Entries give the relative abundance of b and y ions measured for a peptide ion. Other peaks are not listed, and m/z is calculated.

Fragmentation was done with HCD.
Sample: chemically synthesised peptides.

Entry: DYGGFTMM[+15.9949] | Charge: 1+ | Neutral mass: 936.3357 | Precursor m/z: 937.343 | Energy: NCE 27
MZ	norm. int.	ion
166.053	99	y1
279.098	8	b2
297.094	100	y2
336.119	9	b3
393.140	32	b4
398.141	76	y3
540.209	23	b5
545.210	20	y4
602.231	8	y5
641.257	60	b6
659.253	19	y6
772.297	16	b7
822.316	2	y7
//

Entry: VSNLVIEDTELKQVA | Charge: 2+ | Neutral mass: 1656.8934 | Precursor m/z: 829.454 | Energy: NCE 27
MZ	norm. int.	ion
187.108	11	b2
189.123	18	y2
301.151	48	b3
317.182	8	y3
414.235	100	b4
445.277	33	y4
513.303	53	b5
558.361	7	y5
626.387	12	b6
735.396	23	b13++
784.930	15	b14++
788.451	14	y7
903.478	15	y8
971.504	11	b9
1032.521	32	y9
1100.547	9	b10
1145.605	74	y10
1213.631	19	b11
1244.673	29	y11
1341.726	9	b12
1469.785	15	b13
//

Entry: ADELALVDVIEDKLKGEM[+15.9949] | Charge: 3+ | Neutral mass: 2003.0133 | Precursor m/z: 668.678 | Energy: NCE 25
MZ	norm. int.	ion
166.053	9	y1
187.071	59	b2
295.096	1	y2
316.114	75	b3
352.117	9	y3
361.199	1	y6++
418.713	1	y7++
429.198	28	b4
480.212	6	y4
483.234	4	y8++
500.235	16	b5
539.776	4	y9++
589.310	7	y10++
593.296	3	y5
613.319	6	b6
646.824	27	y11++
696.358	47	y12++
712.388	2	b7
721.391	8	y6
752.900	64	y13++
788.419	100	y14++
836.418	6	y7
844.961	32	y15++
909.482	14	y16++
965.461	9	y8
966.995	4	y17++
1078.545	8	y9
1177.613	2	y10
1292.640	4	y11
//

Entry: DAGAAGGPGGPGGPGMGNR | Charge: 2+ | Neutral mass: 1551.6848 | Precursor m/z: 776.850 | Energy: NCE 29
MZ	norm. int.	ion
175.119	44	y1
244.093	54	b3
315.130	43	b4
346.183	36	y3
386.167	15	b5
421.701	19	y9++
500.210	20	b7
527.248	91	y12++
555.759	39	y13++
584.270	32	y14++
619.788	37	y15++
631.298	46	y6
688.320	24	y7
745.341	88	y8
842.394	99	y9
899.415	39	y10
956.437	23	y11
1053.489	100	y12
1110.511	45	y13
1167.532	99	y14
1238.569	61	y15
//

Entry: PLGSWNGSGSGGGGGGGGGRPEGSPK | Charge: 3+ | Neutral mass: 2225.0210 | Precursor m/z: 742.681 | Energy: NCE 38
MZ	norm. int.	ion
147.113	71	y1
211.144	47	b2
244.166	100	y2
268.166	58	b3
331.198	21	y3
355.198	26	b4
388.219	15	y4
556.776	18	y13++
585.286	19	y14++
613.797	26	y15++
614.314	38	y6
642.308	22	y16++
685.824	22	y17++
712.341	35	b7
714.335	36	y18++
757.851	24	y19++
786.362	39	y20++
843.383	23	y21++
998.501	25	y11
1008.449	20	y24++
1055.523	21	y12
1112.544	25	y13
1283.609	26	y16
//